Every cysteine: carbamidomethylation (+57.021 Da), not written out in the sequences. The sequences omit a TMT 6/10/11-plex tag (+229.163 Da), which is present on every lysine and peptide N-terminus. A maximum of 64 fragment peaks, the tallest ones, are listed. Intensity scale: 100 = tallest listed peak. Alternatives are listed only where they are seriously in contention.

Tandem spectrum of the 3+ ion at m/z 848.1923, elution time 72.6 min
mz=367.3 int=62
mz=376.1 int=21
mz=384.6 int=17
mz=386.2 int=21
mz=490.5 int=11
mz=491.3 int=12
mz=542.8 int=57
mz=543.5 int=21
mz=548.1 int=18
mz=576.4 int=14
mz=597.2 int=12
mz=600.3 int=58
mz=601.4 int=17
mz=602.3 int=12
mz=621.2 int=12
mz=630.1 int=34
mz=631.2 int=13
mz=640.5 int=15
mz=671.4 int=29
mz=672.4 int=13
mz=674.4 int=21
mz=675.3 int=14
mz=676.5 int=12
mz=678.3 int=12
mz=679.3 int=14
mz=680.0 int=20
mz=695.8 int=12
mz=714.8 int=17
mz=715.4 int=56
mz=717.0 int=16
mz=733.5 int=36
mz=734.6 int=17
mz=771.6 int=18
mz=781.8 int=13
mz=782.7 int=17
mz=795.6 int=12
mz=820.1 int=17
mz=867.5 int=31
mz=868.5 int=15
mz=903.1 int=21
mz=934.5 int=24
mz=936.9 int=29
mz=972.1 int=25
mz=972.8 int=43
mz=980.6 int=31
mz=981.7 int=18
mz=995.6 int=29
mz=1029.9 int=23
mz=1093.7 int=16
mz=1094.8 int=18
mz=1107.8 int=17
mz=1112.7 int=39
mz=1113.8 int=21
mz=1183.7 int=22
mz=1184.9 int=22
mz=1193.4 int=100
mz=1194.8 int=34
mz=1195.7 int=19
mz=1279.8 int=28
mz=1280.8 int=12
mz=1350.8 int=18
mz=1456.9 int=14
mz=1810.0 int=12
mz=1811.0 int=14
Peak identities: [(367.3, "y2++"), (376.1, "y1"), (386.2, "b2"), (548.1, "y5++"), (597.2, "b10++"), (600.3, "b4"), (601.4, "b4 13C"), (640.5, "y7++"), (671.4, "b5"), (672.4, "b5 13C"), (733.5, "y2"), (734.6, "y2 13C"), (867.5, "b7"), (868.5, "b7 13C"), (936.9, "y13++"), (972.1, "y14++"), (980.6, "b8"), (981.7, "b8 13C"), (995.6, "y4"), (1029.9, "y15++"), (1093.7, "b9"), (1094.8, "y5"), (1107.8, "y17++"), (1279.8, "y7"), (1280.8, "y7 13C"), (1350.8, "y8"), (1810.0, "b16"), (1811.0, "b16 13C")]
Ranking:
1) VGVDAPVLIVAGQVFDKK (0.99)
Chemical formula: C110[13C]12H203N24[15N]3O30
Theoretical neutral mass: 2541.5503 Da
Precursor mass error: +1.9 ppm
Matched intensity: 44%
Source protein: Uncharacterized protein (PECAL_3P11510, A0A8J2WJK8)
Species: Pelagomonas calceolata
Observed mass: 2541.555 Da
Order not shown by the fragments: P6-V7, G12-Q13, F15-D16

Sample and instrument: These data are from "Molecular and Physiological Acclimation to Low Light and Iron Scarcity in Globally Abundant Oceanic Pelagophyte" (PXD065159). The sample material stems from Pelagomonas calceolata. The sample was digested using trypsin. Fragmentation was carried out by CID, with LTQ Orbitrap Velos as the instrument. MS2 resolution: low (0.5 m/z tolerance).